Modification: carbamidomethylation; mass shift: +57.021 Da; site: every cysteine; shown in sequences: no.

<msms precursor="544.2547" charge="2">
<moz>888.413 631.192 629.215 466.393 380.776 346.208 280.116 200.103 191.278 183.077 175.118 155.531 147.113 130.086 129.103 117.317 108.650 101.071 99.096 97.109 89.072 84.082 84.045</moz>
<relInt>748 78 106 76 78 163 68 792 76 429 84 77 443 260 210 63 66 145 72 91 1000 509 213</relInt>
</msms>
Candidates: not identified
Observed mass: 1086.495 Da

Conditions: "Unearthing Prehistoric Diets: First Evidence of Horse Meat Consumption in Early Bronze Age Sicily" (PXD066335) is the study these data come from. Taxon: Homo sapiens. Sample conditions: material: pottery residue (ceramic sherd powder); setting: archaeological site, Early Bronze Age ritual enclosure; time: Early Bronze Age (third millennium BCE); extract: sequential acidic and alkaline SDS extraction, pooled. Protease for the digest: trypsin. Spectra were acquired on Q Exactive Plus. Charge deconvolution was applied to those fragments whose charge was readable.